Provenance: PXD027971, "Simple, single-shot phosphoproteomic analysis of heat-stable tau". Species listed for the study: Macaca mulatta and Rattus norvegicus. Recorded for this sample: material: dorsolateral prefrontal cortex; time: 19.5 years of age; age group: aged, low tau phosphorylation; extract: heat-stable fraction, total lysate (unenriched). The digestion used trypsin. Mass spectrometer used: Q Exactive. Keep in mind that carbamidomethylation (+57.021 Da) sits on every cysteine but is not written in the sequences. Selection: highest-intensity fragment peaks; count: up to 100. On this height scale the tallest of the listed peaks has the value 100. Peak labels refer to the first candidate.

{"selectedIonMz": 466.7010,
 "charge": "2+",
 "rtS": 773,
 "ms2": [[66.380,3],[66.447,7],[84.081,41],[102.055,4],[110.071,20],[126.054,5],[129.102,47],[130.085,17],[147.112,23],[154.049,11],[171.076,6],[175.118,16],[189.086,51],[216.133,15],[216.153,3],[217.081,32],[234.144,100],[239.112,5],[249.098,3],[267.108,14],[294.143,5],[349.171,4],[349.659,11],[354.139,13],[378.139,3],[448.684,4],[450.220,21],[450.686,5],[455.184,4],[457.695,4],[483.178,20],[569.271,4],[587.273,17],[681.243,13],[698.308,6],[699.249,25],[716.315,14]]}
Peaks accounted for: 147.112 y1 +K; 234.144 y2 +S; 349.171 y3 +D; 450.220 y4 +T; 587.273 y5 +H; 294.143 y5^2; 716.315 y6 +E; 217.081 b2 +SE; 483.178 b4 +EH; 699.249 b6 +TD; 129.102 y1-H2O; 130.085 y1-NH3; 216.133 y2-H2O; 569.271 y5-H2O; 698.308 y6-H2O; 349.659 y6-H2O^2; 681.243 b6-H2O; 189.086 a2; 455.184 a4; 457.695 parent-H2O^2; 239.112 int(HT); 249.098 int(EH-H2O); 267.108 int(EH); 354.139 int(HTD); 84.081 immonium K-NH3; 102.055 immonium E; 110.071 immonium H
Matches: {"SEEHTDSK": 0.99}
Calculated mass: 931.3883 Da
Cleavages seen: 6 of 7
Observed mass: 931.387 Da
Residues whose order the peaks leave open: S1-E2